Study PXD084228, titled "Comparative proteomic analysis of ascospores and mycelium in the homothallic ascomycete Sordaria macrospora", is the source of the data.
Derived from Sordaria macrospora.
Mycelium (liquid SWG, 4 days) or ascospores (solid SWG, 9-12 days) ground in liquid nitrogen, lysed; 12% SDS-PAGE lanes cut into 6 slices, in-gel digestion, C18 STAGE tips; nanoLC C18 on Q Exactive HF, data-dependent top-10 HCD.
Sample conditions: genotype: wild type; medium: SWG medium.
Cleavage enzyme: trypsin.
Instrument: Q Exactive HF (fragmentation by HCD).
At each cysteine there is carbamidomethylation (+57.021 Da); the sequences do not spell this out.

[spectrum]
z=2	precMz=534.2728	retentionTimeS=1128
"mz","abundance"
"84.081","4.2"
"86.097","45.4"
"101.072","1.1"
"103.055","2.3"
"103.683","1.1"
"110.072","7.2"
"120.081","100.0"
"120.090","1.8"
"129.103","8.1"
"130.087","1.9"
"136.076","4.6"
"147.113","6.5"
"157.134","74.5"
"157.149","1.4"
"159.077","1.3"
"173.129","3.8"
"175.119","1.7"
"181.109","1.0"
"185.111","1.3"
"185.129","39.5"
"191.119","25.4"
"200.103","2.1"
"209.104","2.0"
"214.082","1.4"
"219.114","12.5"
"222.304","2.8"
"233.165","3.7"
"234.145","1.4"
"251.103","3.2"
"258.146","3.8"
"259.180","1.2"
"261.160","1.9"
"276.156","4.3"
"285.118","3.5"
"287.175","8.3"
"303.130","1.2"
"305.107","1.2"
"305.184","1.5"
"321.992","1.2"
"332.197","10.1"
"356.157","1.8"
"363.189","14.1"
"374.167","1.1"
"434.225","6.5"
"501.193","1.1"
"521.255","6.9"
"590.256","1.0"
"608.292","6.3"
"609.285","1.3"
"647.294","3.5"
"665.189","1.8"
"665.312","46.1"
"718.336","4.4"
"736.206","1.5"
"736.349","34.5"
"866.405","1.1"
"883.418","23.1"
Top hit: ALFAGSSASEK
ID confidence: 99%
Alternative assignments: n/a
Modified residues: none; Mass error: +1.5 ppm; Matched intensity: 87%; Backbone bonds with an ion: 9 of 10; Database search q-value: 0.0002; Source protein: Maintenance of telomere capping protein 1 (SMACR_00555, A0A8S9A306); Residues: 433-443; Protein's organism: Sordaria macrospora; Order not fixed by the main ion series: A1-L2
Annotation: 84.081 [immonium K-17], 86.097 [immonium L/I], 120.081 [immonium F], 129.103 [y1-18], 130.087 [y1-17], 147.113 [y1], 157.134 [a2], 159.077 [internal-SA], 185.129 [b2], 191.119 [internal-FA-28], 219.114 [internal-FA], 233.165 [internal-LF-28], 258.146 [y2-18], 261.160 [internal-LF], 276.156 [y2], 303.130 [internal-AGSS], 332.197 [b3], 363.189 [y3], 434.225 [y4], 521.255 [y5], 608.292 [y6], 665.312 [y7], 718.336 [y8-18], 736.349 [y8], 883.418 [y9]